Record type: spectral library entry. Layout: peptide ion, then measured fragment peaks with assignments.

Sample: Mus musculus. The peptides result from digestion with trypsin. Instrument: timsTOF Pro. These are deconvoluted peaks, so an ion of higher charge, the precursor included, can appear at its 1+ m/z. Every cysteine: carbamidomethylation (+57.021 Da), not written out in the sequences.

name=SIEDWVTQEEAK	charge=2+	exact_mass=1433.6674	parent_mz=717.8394
Peak m/z  Height  Ion
329.175  122
331.143  138
355.165  153
358.155  170
431.159  128  internal EDW
444.213  247
498.183  228
500.169  139
512.204  148
542.288  123
565.286  122
591.357  277
598.274  139
604.291  150  y5
631.263  188  b5
695.249  118
695.797  144
705.343  385  y6
706.337  510
719.664  118
760.364  148
784.291  147
804.409  999  y7
873.451  256
892.405  197
892.522  187
894.162  113
897.433  117
990.489  216  y8
1021.445  328
1105.506  114  y9
1106.495  140
1189.476  145
1190.517  128
1194.834  117
1234.560  238  y10
1235.574  327  y10+i
1388.661  171
1433.673  230
1895.872  161
Chance of being right: 99%

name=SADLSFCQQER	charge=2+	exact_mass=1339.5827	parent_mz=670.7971
Peak m/z  Height  Ion
274.102  170  b3
371.158  47
415.183  44  y3-NH3
440.240  46
445.208  44
474.210  71  b5
477.703  47  y7²⁺
490.197  69
560.205  50
560.275  97  y4
585.240  44
603.273  63  b6-H2O
604.721  46
626.234  58
630.789  40
661.797  44  prec-H2O²⁺
662.792  46
667.607  42
684.315  65
703.282  63  y5-NH3
720.304  390  y5
737.346  41
847.367  120
848.392  50
867.377  285  y6
868.373  336
870.375  66
874.418  40
954.411  999  y7
984.452  57
1040.559  50
1067.499  129  y8
1069.480  104
1225.445  56
1237.447  60
1255.462  60
1275.501  41
1299.569  55
1304.598  52
1339.671  86
Chance of being right: 99%